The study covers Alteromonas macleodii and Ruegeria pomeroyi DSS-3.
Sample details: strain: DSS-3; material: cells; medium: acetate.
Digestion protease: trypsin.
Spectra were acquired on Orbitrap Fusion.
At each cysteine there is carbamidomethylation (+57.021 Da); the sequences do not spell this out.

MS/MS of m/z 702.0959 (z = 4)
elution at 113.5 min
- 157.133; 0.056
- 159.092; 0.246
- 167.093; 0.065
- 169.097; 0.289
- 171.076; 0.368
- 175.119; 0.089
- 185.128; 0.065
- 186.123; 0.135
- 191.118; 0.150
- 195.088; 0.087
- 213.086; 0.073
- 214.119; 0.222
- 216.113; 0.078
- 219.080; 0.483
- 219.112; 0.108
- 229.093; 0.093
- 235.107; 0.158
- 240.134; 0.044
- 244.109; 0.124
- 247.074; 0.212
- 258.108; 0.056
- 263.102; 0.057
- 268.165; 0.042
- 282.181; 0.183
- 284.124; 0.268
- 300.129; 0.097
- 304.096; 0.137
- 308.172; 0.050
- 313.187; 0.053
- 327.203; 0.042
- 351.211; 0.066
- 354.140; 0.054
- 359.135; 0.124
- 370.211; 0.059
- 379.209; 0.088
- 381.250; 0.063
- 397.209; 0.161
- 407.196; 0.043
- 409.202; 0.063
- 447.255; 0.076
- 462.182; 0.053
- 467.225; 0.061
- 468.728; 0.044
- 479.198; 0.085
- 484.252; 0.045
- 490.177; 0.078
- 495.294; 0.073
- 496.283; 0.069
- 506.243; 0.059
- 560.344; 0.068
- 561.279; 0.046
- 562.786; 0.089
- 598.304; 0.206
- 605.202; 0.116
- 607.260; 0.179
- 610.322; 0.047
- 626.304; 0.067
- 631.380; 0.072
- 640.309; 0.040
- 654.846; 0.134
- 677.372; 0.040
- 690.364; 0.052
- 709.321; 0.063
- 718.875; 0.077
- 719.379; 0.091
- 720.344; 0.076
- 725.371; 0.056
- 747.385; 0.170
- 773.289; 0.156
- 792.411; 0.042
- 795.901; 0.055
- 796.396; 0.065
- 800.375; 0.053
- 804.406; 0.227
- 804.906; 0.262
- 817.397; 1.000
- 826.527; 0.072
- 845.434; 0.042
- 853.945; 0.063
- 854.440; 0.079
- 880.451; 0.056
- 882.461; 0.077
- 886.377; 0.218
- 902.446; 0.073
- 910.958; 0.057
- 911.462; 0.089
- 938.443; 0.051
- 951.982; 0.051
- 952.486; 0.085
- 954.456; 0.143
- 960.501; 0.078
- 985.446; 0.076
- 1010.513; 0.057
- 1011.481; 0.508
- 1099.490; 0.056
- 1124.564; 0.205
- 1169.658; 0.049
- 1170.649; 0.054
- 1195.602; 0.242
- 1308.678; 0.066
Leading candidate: DMGWDPAIVNVNGGAIAIGHPIGASGCR
Posterior probability: 99%
PTMs: only the fixed ones | Elemental formula: C120H189N37O37S2 | Mass error: +2.1 ppm | Explained intensity: 80% | Backbone bonds with an ion: 22 of 27 | From protein: Acetyl-CoA acetyltransferase (phbA, Q5LXA8) | Precursor neutral mass: 2804.354 Da | Residues whose order the peaks leave open: D1-M2, P6-A7, G23-A24, S25-C27
Peaks accounted for: 817.397: y8, 1011.481: y10, 219.080: a2, 169.097: int PA, 284.124: int DPA, 804.906: y17++ iso1, 159.092: imm W, 1195.602: y12, 804.406: y17++, 214.119: int VN, 886.377: b8, 247.074: b2, 598.304: y12++, 1124.564: y11, 282.181: int PAI, 607.260: y6, 747.385: y16++, 397.209: int DPAI, 773.289: b7, 954.456: y9, 304.096: b3, 186.123: int VN-CO, 654.846: y13++, 244.109: int GW, 359.135: int GWD, 605.202: b5, 300.129: int NGGA, 229.093: int NGG, 719.379: y15++ iso1, 911.462: y19++ iso1, 175.119: y1, 562.786: y11++, 379.209: int AIGH, 195.088: int GH, 479.198: y4, 952.486: y20-NH3++ iso1, 854.440: y18++ iso1, 216.113: int GW-CO, 490.177: b4, 960.501: y20++, 718.875: y15++, 720.344: y7, 985.446: b9, 213.086: int DP, 902.446: y19-NH3++, 495.294: int PAIVN, 1308.678: y13, 796.396: y17-NH3++ iso1, 167.093: int GH-CO, 185.128: int AI, 853.945: y18++, 409.202: y8++, 381.250: int PAIV, 506.243: y10++, 910.958: y19++, 1099.490: b10, 157.133: int AI-CO, 795.901: y17-NH3++, 313.187: int VNV, 462.182: y4-NH3, 800.375: y8-NH3, 690.364: y14++, 951.982: y20-NH3++, 308.172: int IGH, 468.728: y9-H2O++, 845.434: y18-NH3++, 268.165: int PIG, 327.203: int IVN
Likely also present: FAASGWHVIEIDGHDPAAIDAALTQAK (4+, m/z 701.86): 219.112: b2, 447.255: y4, 560.344: y5, 631.380: y6, 1169.658: y12